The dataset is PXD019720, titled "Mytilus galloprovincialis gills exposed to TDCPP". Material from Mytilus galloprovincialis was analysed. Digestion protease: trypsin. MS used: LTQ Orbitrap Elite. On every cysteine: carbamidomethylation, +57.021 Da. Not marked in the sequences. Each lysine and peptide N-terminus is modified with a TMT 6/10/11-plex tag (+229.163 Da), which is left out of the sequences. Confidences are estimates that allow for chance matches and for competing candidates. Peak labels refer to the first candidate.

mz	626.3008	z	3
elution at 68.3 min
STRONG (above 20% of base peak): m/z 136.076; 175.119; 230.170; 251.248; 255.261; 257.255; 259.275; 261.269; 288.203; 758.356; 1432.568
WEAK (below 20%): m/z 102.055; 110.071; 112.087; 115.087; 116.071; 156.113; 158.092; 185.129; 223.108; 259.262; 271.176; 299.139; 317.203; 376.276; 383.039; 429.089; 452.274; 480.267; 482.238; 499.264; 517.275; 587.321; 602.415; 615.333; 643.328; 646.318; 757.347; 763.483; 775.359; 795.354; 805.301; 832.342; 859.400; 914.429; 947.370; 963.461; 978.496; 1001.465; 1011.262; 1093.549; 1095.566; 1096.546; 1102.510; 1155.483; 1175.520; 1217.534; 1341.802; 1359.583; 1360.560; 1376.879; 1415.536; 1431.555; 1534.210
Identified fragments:
mz,ion
175.119,y(1) +R
288.203,y(2) +I
517.275,y(4) +ND
646.318,y(5) +E
775.359,y(6) +E
317.203,b(1) +S
480.267,b(2) +Y
643.328,b(3) +Y
758.356,b(4) +D
859.400,b(5) +T
795.354,b(11)^2
158.092,y(1)-NH3
271.176,y(2)-NH3
499.264,y(4)-H2O
757.347,y(6)-H2O
914.429,y(7)-NH3
1001.465,y(8)-NH3
1102.510,y(9)-NH3
1217.534,y(10)-NH3
452.274,a(2)
615.333,a(3)
102.055,Imm-E
112.087,Imm-R-NH3
136.076,Imm-Y
230.170,cleaved tag
Proposed peptide: SYYDTSREENDIR 99%
PTMs: only the fixed ones; Precursor error: +0.2 ppm; Matched intensity: 48%; Bonds covered: 10 of 12; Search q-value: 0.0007; Precursor neutral mass: 1875.881 Da